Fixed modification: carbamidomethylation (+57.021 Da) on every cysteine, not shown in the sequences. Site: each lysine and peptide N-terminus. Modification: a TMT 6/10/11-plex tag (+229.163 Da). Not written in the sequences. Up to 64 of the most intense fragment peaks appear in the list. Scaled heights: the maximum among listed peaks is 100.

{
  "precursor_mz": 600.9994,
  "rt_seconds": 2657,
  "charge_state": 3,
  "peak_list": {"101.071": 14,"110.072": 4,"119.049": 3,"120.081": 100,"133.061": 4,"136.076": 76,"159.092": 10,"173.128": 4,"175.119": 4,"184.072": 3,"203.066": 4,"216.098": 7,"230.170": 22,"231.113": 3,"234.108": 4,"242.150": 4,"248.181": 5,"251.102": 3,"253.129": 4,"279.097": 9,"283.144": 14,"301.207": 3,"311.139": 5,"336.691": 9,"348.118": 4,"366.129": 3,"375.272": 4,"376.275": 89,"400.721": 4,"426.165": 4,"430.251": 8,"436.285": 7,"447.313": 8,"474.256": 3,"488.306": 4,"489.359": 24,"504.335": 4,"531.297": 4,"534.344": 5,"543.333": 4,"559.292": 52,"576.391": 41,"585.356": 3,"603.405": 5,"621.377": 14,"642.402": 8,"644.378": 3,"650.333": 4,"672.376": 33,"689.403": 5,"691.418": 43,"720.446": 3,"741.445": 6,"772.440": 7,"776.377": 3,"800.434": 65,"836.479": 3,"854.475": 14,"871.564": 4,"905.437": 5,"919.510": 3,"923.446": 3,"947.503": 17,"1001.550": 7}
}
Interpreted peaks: 376.275 is y1 +K, 489.359 is y2 +L, 576.391 is y3 +S, 691.418 is y4 +D, 854.475 is y5 +Y, 1001.550 is y6 +F, 301.207 is b1 +A, 430.251 is b2 +E, 559.292 is b3 +E, 672.376 is b4 +L, 800.434 is b5 +Q, 947.503 is b6 +F, 531.297 is a3, 644.378 is a4, 772.440 is a5, 919.510 is a6, 203.066 is internal DS, 242.150 is internal LQ, 251.102 is internal YD-CO, 279.097 is internal YD, 283.144 is internal FY-CO, 311.139 is internal FY, 348.118 is internal YDS-H2O, 366.129 is internal YDS, 426.165 is internal FYD, 101.071 is imm. Q, 120.081 is imm. F, 136.076 is imm. Y, 230.170 is intact tag
Rank 1: AEELQFYDSLK
Probability correct: 99%
Calculated monoisotopic mass: 1799.9711 Da
Precursor error: +2.9 ppm
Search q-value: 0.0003
Source protein: SPOR domain-containing protein (DQK91_08270, A0A6P1ZHC5)
Order not fixed by the main ion series: none

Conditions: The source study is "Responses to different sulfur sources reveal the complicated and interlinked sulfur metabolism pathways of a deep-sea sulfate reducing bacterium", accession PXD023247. Sample organism: Oceanidesulfovibrio marinus. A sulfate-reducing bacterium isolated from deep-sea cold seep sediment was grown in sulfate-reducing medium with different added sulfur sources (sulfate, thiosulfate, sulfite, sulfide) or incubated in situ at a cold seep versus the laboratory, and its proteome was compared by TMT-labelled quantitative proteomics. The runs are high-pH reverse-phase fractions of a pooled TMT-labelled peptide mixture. Conditions of this sample: run type: fraction series; strain: CS1; material: cells. The peptides come from proteins digested with trypsin. Run on Q Exactive Plus, fragmented with HCD.